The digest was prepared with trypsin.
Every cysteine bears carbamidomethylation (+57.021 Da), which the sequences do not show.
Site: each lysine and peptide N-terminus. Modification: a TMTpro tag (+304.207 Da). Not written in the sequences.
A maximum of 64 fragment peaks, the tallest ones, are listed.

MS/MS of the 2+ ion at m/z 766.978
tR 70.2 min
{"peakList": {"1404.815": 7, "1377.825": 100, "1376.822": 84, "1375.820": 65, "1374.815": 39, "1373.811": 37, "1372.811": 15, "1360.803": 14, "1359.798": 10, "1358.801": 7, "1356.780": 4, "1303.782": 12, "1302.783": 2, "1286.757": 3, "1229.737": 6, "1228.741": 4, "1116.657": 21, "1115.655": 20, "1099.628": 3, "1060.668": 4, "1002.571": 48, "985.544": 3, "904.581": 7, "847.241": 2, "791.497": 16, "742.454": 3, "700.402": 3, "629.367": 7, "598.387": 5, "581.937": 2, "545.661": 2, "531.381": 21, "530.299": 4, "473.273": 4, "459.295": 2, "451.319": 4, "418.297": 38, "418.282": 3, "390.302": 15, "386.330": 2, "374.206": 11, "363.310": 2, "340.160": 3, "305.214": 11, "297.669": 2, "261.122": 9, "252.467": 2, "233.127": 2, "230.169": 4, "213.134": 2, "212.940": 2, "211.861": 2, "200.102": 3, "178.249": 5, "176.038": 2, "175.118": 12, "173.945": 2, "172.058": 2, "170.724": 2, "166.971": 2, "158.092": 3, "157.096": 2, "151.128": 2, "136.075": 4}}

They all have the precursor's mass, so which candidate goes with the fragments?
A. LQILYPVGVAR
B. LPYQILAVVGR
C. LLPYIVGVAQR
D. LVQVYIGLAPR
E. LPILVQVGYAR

Best fit: C
Matched fragment ions of the b and y series: 3 for A, 3 for B, 11 for C, 3 for D and 3 for E.

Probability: 0.99
Marked peaks: y1 (175.12), y5 (530.30), y6 (629.37), y7 (742.45), y9 (1002.57), y10 (1115.66), b1 (418.30), b2 (531.38), b4 (791.50), b5 (904.58), b7 (1060.67), y1-17 (158.09), y9-17 (985.54), a1 (390.30), internal-LPY (374.21), internal-PYIV (473.27), imm(Y) (136.08), tag ion (305.21), y10 iso1 (1116.66)